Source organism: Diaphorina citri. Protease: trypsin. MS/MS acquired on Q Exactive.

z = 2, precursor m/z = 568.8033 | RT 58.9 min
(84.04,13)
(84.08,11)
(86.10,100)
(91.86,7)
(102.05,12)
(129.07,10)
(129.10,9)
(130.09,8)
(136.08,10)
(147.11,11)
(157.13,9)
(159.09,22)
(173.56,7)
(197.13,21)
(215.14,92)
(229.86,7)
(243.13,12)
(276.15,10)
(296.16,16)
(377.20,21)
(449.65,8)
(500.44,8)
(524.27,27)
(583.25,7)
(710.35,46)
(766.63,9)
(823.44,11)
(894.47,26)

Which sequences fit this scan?
EIALWFTEK
Confidence in the match: almost certain

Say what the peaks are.
84.04	immonium E-H2O
84.08	immonium K-NH3
86.10	immonium L/I
102.05	a1
129.10	y1-H2O
130.09	y1-NH3
147.11	y1
159.09	immonium W
215.14	a2
243.13	b2
276.15	y2
296.16	b3-H2O
377.20	y3
524.27	y4
710.35	y5
823.44	y6
894.47	y7

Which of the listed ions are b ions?
b2.

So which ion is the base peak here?
For m/z 86.10, the assignment is immonium L/I: the immonium ion of leucine or isoleucine.

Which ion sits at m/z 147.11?
The ion y1 gives the peak at m/z 147.11; it corresponds to the last residue (K), charge 1+.

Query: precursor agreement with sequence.
Computed m/z 568.8030, giving +0.6 ppm error.